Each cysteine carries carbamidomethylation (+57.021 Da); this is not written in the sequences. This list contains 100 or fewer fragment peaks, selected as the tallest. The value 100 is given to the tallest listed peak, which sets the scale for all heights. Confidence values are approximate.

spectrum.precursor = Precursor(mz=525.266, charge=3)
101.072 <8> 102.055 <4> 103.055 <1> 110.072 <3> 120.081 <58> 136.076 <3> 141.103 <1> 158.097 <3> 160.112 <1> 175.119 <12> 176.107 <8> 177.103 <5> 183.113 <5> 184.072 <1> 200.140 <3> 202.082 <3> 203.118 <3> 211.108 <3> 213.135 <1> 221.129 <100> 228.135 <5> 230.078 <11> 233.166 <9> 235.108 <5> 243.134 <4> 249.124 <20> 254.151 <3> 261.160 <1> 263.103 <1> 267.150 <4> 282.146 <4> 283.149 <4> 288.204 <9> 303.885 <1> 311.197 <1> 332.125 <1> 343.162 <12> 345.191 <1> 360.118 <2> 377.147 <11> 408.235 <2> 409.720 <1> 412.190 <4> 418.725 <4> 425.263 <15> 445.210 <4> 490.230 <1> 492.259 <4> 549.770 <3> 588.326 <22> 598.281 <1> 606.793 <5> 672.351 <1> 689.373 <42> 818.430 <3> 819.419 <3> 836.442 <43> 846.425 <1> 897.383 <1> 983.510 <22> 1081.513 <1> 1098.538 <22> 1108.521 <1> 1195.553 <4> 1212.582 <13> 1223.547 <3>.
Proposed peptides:
* TFINDFFTYHIR (0.99)
Modified residues: none
Chemical formula: C76H104N18O19
Calculated mass: 1572.7725 Da
Matched intensity: 86%
Cleavages seen: 10 of 11
Protein: Protein-arginine deiminase type-4 (PADI4, Q9UM07)
Protein positions: 628-639
Protein's organism: Homo sapiens
Residues whose order the peaks leave open: T1-F2
Matched peaks: immonium H = 110.07, immonium F = 120.08, immonium Y = 136.08, y1 = 175.12, int. IN-CO = 200.14, int. ND-CO = 202.08, y3 2+ = 213.14, a2 = 221.13, int. IN = 228.14, int. ND = 230.08, int. FI-CO = 233.17, int. DF-CO = 235.11, b2 = 249.12, int. FI = 261.16, int. DF = 263.10, y2 = 288.20, int. IND = 343.16, y5 2+ = 345.19, int. NDF = 377.15, y3-NH3 = 408.24, y6-H2O 2+ = 409.72, int. FTY = 412.19, y6 2+ = 418.73, y3 = 425.26, int. FIND = 490.23, y7 2+ = 492.26, y8 2+ = 549.77, y4 = 588.33, y9-NH3 2+ = 598.28, y9 2+ = 606.79, y5-NH3 = 672.35, y5 = 689.37, y6-H2O = 818.43, y6-NH3 = 819.42, y6 = 836.44, y7 = 983.51, y8-NH3 = 1081.51, y8 = 1098.54, y9-NH3 = 1195.55, y9 = 1212.58

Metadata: Sample species: Homo sapiens. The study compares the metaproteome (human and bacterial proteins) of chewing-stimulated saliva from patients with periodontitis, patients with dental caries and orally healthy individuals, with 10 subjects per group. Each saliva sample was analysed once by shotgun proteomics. Fragmentation was carried out by HCD.